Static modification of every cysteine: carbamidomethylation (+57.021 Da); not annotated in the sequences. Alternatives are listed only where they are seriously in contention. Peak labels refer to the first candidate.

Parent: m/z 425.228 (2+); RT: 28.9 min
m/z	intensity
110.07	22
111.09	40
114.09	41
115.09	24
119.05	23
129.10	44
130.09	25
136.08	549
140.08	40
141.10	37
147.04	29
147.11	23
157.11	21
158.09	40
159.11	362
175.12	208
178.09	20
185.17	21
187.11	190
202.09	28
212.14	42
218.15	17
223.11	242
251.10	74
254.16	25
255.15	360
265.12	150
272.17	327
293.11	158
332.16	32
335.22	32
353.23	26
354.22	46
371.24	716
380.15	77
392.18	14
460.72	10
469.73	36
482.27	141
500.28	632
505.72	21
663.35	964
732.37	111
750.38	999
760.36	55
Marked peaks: y6 at 750.38, y5 at 663.35, y3 at 371.24, y4 at 500.28, Y immonium at 136.08, a2 at 159.11, y2-NH3 at 255.15, y2 at 272.17, SY-CO internal at 223.11, y1 at 175.12, b2 at 187.11, YE internal at 293.11, YE-CO internal at 265.12, y4-H2O at 482.27, y6-H2O at 732.37, SYE internal at 380.15, SY internal at 251.10, y3-NH3 at 354.22, y1-NH3 at 158.09, b3-H2O at 332.16, y3-H2O at 353.23, y2-H2O at 254.16, y1-H2O at 157.11, YEV internal at 392.18
Proposed peptide: VSYEVPR, probability 99%
PTMs: none
Molecular formula: C38H60N10O12
Calculated monoisotopic mass: 848.4392 Da
Protein match: Protein-arginine deiminase type-3 (PADI3, Q9ULW8)
Taxon: Homo sapiens
Measured neutral mass: 848.441 Da

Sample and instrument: Species of origin: Homo sapiens. enzyme=trypsin. Fragmentation technique: HCD.